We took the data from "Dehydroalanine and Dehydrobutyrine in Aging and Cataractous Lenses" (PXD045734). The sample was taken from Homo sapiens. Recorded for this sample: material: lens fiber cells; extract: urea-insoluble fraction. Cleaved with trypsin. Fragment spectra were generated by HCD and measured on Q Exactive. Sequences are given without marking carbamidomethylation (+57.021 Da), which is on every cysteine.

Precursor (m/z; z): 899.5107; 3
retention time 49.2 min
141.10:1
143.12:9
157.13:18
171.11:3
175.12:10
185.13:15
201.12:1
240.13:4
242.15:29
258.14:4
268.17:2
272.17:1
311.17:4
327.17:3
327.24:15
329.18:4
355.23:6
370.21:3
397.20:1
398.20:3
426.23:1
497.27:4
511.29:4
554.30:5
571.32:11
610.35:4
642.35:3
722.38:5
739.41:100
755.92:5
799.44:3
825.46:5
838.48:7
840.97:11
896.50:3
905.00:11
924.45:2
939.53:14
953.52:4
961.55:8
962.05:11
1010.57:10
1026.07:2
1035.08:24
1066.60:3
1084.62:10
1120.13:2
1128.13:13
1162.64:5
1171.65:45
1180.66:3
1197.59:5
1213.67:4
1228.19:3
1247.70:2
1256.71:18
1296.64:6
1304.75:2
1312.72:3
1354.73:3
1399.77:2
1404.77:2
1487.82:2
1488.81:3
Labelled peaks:
y1 175.12
y5 571.32
y6 642.35
y7 739.41
y7++ 370.21
y8 838.48
y9 939.53
y10 1010.57
y14 1354.73
y15++ 755.92
y17++ 840.97
y18++ 905.00
y19++ 961.55
y20++ 1035.08
y21++ 1084.62
y22++ 1128.13
y23++ 1171.65
y24++ 1228.19
y25++ 1256.71
b2 185.13
b3 242.15
b4 355.23
y5-NH3 554.30
y7-NH3 722.38
y10-NH3++ 497.27
y18-NH3++ 896.50
y20-H2O++ 1026.07
y25-H2O++ 1247.70
b6-H2O 511.29
b7-H2O 610.35
a2 157.13
a4 327.24
internal LG-CO 143.12
internal LG 171.11
internal IS 201.12
internal GIS-H2O 240.13
internal GIS 258.14
internal VPA 268.17
internal SGLA 329.18
y19++ iso1 962.05
Candidate sequences: {"ALGISSVFLQGLRSSGLATVPAPGLER": "99%"}
Chemical formula: C120H202N34O36
Monoisotopic mass: 2695.5021 Da
Intensity explained: 87%
Bonds covered: 18 of 26
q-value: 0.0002
Protein's organism: Homo sapiens
Residues whose order the peaks leave open: A1-L2, G11-L12, S14-L17, P23-E26